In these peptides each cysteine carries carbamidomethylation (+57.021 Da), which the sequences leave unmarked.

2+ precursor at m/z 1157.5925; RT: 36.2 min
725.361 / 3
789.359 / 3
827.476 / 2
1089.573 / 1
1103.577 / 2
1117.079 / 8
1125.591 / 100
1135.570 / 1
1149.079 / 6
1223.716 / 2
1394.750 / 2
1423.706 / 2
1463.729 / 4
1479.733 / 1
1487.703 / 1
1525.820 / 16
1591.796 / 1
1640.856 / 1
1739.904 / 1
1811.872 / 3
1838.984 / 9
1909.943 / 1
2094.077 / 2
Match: RGM[Oxidation]DVVDMGNPLSVPVGGATLGR, probability 0.90
Modified residues: oxidation on M3
Chemical formula: C96H164N30O32S2
Monoisotopic mass: 2313.1569 Da
Error: +5.8 ppm
Intensity explained: 86%
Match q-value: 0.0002
Order taken from the database: R1-D4, M8-N10, P11-V14, P15-R23
Peak identities: b(7)-CH4SO at 725.361; b(7) at 789.359; y(9) at 827.476; precursor-CH4SO^2 at 1125.591; precursor-NH3^2 at 1149.079; y(13) at 1223.716; b(14)-CH4SO at 1423.706; b(14) at 1487.703; y(16) at 1525.820; y(17) at 1640.856; y(18) at 1739.904; y(19) at 1838.984; y(22)-CH4SO at 2094.077

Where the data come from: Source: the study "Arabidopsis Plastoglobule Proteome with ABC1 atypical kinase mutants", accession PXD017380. The sample was sourced from Arabidopsis thaliana. Sample details: strain: Col-0; time: 2.5 weeks growth; medium: soil, 16 hour photoperiod. Proteolysis was carried out with trypsin. Source instrument: Q Exactive.